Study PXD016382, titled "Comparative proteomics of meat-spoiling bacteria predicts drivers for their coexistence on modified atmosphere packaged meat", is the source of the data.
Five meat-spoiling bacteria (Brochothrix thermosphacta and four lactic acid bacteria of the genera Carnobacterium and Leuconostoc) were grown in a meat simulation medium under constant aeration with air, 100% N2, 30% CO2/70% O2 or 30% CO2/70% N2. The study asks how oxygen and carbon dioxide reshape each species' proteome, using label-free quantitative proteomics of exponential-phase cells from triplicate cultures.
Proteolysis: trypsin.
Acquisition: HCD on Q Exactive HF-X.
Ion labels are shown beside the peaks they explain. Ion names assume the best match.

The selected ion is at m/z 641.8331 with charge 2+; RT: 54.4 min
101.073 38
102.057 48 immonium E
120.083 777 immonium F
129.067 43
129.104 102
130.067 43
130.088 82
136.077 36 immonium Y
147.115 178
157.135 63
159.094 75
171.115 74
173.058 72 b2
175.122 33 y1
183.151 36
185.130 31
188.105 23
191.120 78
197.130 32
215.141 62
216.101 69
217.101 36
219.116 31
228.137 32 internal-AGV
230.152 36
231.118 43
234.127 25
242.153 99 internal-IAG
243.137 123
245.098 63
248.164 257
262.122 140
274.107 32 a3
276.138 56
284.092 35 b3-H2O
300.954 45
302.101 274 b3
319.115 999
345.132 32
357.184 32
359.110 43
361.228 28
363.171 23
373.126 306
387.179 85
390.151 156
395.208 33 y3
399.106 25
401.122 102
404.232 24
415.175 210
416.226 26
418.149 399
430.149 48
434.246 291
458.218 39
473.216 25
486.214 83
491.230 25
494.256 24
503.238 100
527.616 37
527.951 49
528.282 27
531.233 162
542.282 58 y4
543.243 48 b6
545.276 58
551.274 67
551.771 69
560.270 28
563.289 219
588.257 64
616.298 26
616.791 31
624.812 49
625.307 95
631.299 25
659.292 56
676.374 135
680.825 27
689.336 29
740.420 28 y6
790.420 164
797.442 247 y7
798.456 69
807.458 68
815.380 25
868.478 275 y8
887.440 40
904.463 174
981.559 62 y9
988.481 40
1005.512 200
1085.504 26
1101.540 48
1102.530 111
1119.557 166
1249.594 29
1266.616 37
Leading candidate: DGEIAGVVFGYR (near certain)
Formula: C58H87N15O18 | Theoretical neutral mass: 1281.6354 Da | Precursor mass error: +12.7 ppm | Intensity explained: 23% | Source protein: GNAT family N-acetyltransferase (RAK27_02850, A0AAW9JZK9) | Position in protein: 63-74 | Taxon: Carnobacterium maltaromaticum | Measured neutral mass: 1281.652 Da | Residues whose order the peaks leave open: D1-G2, G10-Y11